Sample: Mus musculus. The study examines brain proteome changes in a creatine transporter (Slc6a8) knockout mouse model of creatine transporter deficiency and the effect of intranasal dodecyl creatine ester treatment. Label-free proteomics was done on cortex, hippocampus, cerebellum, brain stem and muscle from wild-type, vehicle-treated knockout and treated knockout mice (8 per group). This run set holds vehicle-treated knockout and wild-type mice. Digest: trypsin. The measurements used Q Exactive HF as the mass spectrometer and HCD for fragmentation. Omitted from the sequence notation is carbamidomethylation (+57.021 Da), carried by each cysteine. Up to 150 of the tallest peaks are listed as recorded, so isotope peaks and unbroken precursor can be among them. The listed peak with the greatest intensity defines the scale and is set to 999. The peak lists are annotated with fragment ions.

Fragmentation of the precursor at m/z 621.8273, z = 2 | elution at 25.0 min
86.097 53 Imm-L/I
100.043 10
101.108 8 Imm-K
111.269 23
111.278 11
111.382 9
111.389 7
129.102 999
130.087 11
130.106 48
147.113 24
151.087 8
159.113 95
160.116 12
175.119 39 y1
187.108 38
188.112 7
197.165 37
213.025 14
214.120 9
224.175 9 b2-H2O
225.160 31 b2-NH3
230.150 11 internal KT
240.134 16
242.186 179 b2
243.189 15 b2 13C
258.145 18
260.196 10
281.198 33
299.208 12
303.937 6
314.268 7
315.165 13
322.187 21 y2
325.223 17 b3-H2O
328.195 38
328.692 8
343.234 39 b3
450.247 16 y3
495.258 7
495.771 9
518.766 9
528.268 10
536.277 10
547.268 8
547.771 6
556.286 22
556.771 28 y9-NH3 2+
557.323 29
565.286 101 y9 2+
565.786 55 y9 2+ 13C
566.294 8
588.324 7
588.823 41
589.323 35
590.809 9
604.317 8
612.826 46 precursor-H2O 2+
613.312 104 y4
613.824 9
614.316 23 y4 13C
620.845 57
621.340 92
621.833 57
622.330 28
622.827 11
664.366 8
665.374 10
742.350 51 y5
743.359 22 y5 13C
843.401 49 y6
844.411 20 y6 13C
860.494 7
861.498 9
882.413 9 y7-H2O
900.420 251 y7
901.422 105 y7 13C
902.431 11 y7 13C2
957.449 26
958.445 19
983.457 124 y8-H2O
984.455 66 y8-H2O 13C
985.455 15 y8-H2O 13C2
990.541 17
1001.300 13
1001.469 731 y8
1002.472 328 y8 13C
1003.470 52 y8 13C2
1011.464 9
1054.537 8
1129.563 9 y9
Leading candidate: LKTGTEYQFR
Probability: 0.99
Elemental formula: C56H87N15O17
Calculated mass: 1241.6404 Da
Mass error: -0.3 ppm
Share of listed intensity explained: 55%
Cleavages seen: 9 of 9
Precursor neutral mass: 1241.640 Da
Stretches of unproven order: none